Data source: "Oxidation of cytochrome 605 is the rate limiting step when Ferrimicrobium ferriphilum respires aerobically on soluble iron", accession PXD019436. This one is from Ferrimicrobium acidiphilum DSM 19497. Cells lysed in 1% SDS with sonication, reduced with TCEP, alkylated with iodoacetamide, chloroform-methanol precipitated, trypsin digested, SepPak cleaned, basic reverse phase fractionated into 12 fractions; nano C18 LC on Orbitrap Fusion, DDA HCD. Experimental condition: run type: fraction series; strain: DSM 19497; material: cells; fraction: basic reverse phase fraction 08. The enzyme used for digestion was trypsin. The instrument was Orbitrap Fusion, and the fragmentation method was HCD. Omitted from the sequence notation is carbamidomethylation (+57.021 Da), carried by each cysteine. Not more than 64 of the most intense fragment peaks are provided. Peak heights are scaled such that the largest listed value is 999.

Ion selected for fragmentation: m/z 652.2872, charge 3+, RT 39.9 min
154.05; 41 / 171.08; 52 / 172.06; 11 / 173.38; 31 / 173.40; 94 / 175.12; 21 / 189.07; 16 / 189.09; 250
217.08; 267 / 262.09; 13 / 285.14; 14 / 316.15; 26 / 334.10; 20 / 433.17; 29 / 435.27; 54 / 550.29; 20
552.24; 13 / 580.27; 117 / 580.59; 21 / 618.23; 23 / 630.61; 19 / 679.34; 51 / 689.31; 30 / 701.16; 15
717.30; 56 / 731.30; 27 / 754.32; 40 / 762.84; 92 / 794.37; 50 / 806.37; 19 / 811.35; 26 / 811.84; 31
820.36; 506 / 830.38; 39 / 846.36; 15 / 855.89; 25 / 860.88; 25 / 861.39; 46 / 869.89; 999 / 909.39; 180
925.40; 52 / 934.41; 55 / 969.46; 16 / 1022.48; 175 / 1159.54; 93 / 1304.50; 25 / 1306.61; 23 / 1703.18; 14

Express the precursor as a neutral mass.
1953.840 Da, where the mass equals 3 times (m/z − 1.00728).

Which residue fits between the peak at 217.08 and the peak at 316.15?
A residue mass of 99.07, that of valine (V), matches the observed gap of 99.07.

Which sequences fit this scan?
SEVDW[Dioxidation]FHIDDEDFLR (90%)

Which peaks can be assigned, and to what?
y1 (175.12), a2 (189.09), b2 (217.08), internal-FH (285.14), b3 (316.15), internal-DW[Dioxidation] (334.10), internal-VDW[Dioxidation] (433.17), y3 (435.27), y4 (550.29), y9++ (580.27), internal-DW[Dioxidation]FH (618.23), y5 (679.34), y11-NH3++ (754.32), y11++ (762.84), y6 (794.37), y12-H2O++ (811.35), y12-NH3++ (811.84), y12++ (820.36), y13-H2O++ (860.88), y13++ (869.89), y7 (909.39), y14-H2O++ (925.40), y14++ (934.41), y8 (1022.48), y9 (1159.54), y10 (1306.61)

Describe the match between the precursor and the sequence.
m/z calculated: 652.2866. Resulting error: +0.9 ppm.

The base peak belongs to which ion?
It is y13++ at m/z 869.89: the last 13 residues (VDWFHIDDEDFLR), charge 2+.

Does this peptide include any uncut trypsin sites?
None present.